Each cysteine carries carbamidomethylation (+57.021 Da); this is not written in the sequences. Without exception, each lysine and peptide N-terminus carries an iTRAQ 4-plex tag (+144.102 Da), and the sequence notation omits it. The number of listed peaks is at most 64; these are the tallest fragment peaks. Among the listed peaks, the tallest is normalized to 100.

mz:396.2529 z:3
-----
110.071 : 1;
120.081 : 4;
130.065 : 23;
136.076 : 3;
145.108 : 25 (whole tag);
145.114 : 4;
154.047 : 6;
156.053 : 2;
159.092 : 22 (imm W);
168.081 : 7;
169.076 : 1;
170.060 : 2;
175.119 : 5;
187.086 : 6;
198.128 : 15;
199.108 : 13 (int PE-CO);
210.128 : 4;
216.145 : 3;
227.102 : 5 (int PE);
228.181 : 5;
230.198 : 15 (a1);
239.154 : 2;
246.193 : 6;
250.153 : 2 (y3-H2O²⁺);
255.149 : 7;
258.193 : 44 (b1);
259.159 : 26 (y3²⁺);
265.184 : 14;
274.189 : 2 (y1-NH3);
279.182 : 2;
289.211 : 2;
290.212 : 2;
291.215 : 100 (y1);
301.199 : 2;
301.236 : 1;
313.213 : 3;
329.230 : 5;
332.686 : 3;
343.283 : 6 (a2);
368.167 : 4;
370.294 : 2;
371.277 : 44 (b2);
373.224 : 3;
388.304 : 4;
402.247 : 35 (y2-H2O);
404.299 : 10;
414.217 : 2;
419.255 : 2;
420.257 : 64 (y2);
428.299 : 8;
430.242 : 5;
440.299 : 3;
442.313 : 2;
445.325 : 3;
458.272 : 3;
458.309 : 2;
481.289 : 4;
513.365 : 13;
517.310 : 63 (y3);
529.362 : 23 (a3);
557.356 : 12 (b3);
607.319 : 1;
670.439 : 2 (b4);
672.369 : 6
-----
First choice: LLWLPEK
Probability correct: 99%
Monoisotopic mass: 1185.7365 Da; Neutral mass: 1185.737 Da; Residues the ladder does not order: none

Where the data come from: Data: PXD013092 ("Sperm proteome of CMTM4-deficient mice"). Sample source (organism): Mus musculus. Enzyme used for proteolysis: trypsin. Instrument used: Q Exactive.